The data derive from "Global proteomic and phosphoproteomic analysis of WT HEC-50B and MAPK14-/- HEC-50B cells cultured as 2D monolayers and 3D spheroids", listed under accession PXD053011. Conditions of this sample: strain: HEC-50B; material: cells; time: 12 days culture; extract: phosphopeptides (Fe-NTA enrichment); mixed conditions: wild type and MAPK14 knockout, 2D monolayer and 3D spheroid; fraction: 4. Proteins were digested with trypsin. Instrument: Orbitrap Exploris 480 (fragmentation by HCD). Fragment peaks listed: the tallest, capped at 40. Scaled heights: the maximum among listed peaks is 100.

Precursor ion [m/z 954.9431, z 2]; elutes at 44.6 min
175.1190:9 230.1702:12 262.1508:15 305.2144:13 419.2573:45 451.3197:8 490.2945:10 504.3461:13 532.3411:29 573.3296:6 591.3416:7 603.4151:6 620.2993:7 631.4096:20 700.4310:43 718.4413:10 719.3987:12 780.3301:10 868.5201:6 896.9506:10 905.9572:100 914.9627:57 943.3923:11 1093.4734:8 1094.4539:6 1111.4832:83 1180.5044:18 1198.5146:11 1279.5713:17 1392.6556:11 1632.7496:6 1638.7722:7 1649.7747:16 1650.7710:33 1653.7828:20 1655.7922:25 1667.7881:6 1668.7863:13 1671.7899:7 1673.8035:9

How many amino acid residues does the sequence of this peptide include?
13 amino acid residues.

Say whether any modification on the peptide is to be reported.
Yes. To report: a TMTpro tag on the N-terminus, phosphorylation on S4 and carbamidomethylation on C8.

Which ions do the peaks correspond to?
175.1190 y1 | 262.1508 y2 | 620.2993 y5 | 780.3301 y6 | 943.3923 y7 | 1111.4832 y9 | 419.2573 b1 | 532.3411 b2 | 631.4096 b3 | 1093.4734 y9-H2O | 1094.4539 y9-NH3 | 1180.5044 y10-H3PO4 | 1279.5713 y11-H3PO4 | 1392.6556 y12-H3PO4 | 700.4310 b4-H3PO4 | 868.5201 b6-H3PO4 | 504.3461 a2 | 603.4151 a3 | 905.9572 precursor-H3PO4++ | 305.2144 tag ion

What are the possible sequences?
[TMTpro]-NLVS[Phospho]PAYC[Carbamidomethyl]TQESR
Est. probability: 0.99

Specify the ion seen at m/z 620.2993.
Peak m/z 620.2993 -> y5: the last 5 residues (TQESR), charge 1+.

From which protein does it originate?
Gamma-taxilin (TXLNG, Q9NUQ3), residues 94 to 106.